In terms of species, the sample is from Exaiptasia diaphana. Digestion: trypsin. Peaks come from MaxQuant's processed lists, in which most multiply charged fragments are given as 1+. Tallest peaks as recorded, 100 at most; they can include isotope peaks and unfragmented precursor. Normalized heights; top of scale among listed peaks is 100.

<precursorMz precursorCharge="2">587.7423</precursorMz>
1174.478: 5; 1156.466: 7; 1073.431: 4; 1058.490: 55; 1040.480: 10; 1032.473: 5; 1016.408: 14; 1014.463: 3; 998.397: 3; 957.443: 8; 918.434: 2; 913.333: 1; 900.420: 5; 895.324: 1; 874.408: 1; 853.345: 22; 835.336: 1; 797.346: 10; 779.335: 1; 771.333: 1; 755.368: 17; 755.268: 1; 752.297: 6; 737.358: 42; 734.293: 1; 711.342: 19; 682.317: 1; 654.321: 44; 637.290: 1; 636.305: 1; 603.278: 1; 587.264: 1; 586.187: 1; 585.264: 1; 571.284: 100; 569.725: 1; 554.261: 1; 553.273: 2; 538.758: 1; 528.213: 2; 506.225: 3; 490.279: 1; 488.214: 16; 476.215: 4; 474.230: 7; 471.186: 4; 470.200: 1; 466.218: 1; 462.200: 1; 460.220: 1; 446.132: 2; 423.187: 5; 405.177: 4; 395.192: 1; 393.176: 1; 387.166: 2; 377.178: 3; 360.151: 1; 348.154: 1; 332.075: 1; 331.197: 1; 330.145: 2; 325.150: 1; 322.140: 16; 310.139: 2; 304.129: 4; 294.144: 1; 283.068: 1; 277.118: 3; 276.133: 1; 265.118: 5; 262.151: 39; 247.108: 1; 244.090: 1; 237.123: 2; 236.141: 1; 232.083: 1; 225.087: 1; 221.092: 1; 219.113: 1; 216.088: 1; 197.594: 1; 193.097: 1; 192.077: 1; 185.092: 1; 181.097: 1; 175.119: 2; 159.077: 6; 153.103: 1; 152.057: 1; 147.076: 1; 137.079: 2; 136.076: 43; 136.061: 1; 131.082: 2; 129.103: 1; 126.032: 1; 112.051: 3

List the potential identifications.
1. TGYTT[Phospho]PPDSR (confidence 99%)

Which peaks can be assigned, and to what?
571.284 = y5, 654.321 = y6-H3PO4, 136.076 = immonium Y, 262.151 = y2, 853.345 = y7, 755.368 = y7-H3PO4, 322.140 = b3, 1016.408 = y8, 474.230 = y4, 159.077 = b2, 752.297 = y6, 423.187 = b4, 1174.478 = prec, 265.118 = int YT, 405.177 = b4-H2O, 1073.431 = y9, 304.129 = b3-H2O, 506.225 = b5-H3PO4, 998.397 = y8-H2O, 377.178 = y3, 528.213 = y9-H2O++, 137.079 = immonium Y iso1, 237.123 = int YT-CO, 131.082 = a2, 553.273 = y5-H2O, 446.132 = int YTT[Phospho], 918.434 = y8-H3PO4, 310.139 = int PPD, 175.119 = y1, 247.108 = int YT-H2O, 734.293 = y6-H2O, 193.097 = int GY-CO, 360.151 = y3-NH3, 283.068 = int TT[Phospho], 913.333 = b8, 221.092 = int GY, 395.192 = a4, 835.336 = y7-H2O, 294.144 = a3, 554.261 = y5-NH3, 538.758 = prec-H3PO4++, 895.324 = b8-H2O, 603.278 = b6-H3PO4

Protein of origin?
Uncharacterized protein (A0A913XA20), residues 1933 to 1942.